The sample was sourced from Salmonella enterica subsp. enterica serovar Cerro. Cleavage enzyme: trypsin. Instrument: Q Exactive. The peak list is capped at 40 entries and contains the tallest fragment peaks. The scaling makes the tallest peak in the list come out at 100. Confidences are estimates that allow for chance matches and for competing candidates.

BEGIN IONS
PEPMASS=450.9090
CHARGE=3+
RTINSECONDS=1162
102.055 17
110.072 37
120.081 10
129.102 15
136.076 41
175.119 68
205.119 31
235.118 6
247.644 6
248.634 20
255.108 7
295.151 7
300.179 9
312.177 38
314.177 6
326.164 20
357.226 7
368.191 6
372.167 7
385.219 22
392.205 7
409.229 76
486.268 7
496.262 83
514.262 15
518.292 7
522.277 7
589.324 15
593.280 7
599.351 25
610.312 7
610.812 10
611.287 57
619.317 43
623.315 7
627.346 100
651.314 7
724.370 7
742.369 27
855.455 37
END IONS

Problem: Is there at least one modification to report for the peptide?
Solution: The answer is no.

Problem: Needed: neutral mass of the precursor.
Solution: That works out to 1349.705 Da: (m/z − 1.00728) × 3.

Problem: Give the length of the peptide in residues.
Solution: The peptide is 11 residues long.

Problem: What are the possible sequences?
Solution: IDRIEIDSPHR 99%

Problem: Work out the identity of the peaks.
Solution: imm(E) = 102.055 | imm(H) = 110.072 | y1 = 175.119 | y3++ = 205.119 | internal PH = 235.118 | y4++ = 248.634 | y2-NH3 = 295.151 | y2 = 312.177 | b5++ = 314.177 | a3 = 357.226 | b3-NH3 = 368.191 | b3 = 385.219 | y3-NH3 = 392.205 | y3 = 409.229 | y4 = 496.262 | internal DRIE = 514.262 | y5-H2O = 593.280 | a5 = 599.351 | b5-NH3 = 610.312 | y5 = 611.287 | y10++ = 619.317 | b5 = 627.346 | y6 = 724.370 | b7 = 855.455

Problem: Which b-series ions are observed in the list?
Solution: b3, b5 and b7.

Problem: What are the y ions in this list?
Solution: y1, y2, y3, y4, y5, y6 and y10.

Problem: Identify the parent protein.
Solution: DNA topoisomerase 4 subunit A (parC, P26973, Salmonella typhimurium), residues 734 to 744; the same sequence is also encoded elsewhere (other genes: 2).